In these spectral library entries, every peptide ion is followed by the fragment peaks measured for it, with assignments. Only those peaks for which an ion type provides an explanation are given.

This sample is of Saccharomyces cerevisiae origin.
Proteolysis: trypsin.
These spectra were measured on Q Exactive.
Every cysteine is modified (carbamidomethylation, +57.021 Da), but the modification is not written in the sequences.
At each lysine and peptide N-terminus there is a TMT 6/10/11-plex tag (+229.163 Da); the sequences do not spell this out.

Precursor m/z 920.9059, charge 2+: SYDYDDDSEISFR
120.08 23 imm. F
136.08 9 imm. Y
158.09 9 y1-NH3
175.12 21 y1
230.17 100 whole tag
317.20 17 b1
392.19 13 y3-NH3
522.30 10 y4
595.29 33 b3
738.38 28 y6
853.41 9 y7
873.38 18 b5
968.43 20 y8
988.41 8 b6
1103.44 11 b7
1246.53 16 y10
1319.51 10 b9
Posterior probability: 99%

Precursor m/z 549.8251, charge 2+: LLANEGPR
112.09 7 imm. R-NH3
158.09 8 y1-NH3
175.12 35 y1
230.17 100 whole tag
255.15 12 y2-NH3
312.17 8 y3-NH3
315.26 10 a1
329.19 20 y3
343.26 15 b1
456.34 13 b2
527.38 12 b3
641.42 13 b4
643.32 6 y6
742.47 7 a5
756.40 12 y7
770.46 9 b5
827.49 5 b6
Posterior probability: 99%